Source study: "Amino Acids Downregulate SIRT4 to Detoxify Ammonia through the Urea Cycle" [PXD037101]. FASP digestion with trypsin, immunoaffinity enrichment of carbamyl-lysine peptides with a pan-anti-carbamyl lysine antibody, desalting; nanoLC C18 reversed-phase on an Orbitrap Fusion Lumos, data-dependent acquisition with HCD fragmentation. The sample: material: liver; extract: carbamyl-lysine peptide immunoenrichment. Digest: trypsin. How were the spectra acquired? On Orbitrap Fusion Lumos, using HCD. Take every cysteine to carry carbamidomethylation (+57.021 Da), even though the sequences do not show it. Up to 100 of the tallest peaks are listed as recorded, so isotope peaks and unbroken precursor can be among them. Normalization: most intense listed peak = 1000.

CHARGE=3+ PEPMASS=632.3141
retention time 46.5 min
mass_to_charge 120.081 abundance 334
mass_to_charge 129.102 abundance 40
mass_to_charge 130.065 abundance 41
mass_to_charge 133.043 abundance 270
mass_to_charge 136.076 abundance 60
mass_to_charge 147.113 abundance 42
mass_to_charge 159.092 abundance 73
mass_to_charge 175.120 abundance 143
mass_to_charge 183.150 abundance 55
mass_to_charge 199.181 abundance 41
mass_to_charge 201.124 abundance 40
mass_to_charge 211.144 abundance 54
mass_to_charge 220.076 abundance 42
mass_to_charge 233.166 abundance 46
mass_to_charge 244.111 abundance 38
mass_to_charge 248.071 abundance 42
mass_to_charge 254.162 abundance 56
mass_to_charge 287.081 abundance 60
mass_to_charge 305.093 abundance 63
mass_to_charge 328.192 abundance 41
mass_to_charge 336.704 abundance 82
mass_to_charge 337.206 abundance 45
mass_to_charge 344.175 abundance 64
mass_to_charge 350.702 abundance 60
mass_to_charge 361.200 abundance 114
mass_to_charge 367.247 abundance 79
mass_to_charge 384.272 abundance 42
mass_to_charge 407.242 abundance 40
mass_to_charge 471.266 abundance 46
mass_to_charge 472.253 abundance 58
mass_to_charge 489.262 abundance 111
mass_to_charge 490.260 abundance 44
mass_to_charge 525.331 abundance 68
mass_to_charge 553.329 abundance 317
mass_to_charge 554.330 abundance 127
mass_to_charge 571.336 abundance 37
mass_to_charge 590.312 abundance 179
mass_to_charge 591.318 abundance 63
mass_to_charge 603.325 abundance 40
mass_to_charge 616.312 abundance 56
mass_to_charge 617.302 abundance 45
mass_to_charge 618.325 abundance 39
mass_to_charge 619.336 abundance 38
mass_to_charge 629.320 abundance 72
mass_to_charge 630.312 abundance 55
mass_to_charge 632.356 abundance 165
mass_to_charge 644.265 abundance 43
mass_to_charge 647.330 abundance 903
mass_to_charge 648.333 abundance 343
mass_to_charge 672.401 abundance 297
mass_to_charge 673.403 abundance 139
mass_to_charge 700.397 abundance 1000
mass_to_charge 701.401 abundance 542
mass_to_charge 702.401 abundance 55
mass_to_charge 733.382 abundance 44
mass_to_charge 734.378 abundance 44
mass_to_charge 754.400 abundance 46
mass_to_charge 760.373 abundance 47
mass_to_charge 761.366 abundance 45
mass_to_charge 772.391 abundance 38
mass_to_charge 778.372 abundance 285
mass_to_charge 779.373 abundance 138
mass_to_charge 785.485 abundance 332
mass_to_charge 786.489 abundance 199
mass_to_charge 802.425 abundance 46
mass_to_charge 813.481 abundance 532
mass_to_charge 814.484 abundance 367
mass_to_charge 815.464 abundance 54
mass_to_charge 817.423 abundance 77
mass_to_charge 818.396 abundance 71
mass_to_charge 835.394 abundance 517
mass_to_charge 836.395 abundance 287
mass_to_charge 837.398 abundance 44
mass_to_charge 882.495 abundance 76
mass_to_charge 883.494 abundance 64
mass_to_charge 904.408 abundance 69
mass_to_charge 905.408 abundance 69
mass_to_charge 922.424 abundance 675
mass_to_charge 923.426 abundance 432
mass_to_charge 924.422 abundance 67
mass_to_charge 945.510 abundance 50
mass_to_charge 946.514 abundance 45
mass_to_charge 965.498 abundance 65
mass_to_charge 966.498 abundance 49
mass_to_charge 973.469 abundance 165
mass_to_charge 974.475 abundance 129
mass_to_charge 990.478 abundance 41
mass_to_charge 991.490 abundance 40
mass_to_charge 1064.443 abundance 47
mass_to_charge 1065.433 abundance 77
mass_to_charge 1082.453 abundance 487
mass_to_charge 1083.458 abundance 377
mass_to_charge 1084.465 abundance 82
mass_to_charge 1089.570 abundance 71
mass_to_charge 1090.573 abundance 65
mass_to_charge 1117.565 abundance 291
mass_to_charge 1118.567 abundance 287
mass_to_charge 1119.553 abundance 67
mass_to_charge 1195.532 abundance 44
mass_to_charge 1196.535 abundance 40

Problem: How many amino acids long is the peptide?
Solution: Its length is 15 residues.

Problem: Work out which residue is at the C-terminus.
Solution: Arginine (R).

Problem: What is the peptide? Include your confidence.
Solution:
1. RPLWFICSGMGTQWR - very high, 99%

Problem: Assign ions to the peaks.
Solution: F immonium (120.081); C(cam) immonium (133.043); W immonium (159.092); y1 (175.120); PL-CO internal (183.150); PL internal (211.144); CS-CO internal (220.076); CS internal (248.071); b2 (254.162); CSG-H2O internal (287.081); CSG internal (305.093); y2-NH3 (344.175); b5^2 (350.702); y2 (361.200); b3 (367.247); b6^2 (407.242); y3 (489.262); a4 (525.331); b4 (553.329); b4+i (554.330); y4 (590.312); y4+i (591.318); y5-H2O (629.320); y5 (647.330); y5+i (648.333); a5 (672.401); a5+i (673.403); b5 (700.397); b5+i (701.401); b5+2i (702.401); y6 (778.372); y6+i (779.373); a6 (785.485); a6+i (786.489); b6 (813.481); b6+i (814.484); y7 (835.394); y7+i (836.395); y7+2i (837.398); y8-H2O (904.408); y8-H2O+i (905.408); y8 (922.424); y8+i (923.426); y8+2i (924.422); y9-H2O (1064.443); y9-NH3 (1065.433); y9 (1082.453); y9+i (1083.458); y9+2i (1084.465); a9 (1089.570); a9+i (1090.573); b9 (1117.565); b9+i (1118.567); y10 (1195.532); y10+i (1196.535)

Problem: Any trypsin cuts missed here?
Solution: None.

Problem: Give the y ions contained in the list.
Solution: y1, y2, y3, y4, y5, y6, y7, y8, y9 and y10.

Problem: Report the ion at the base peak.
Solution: It is b5 at m/z 700.397: the first 5 residues (RPLWF), charge 1+.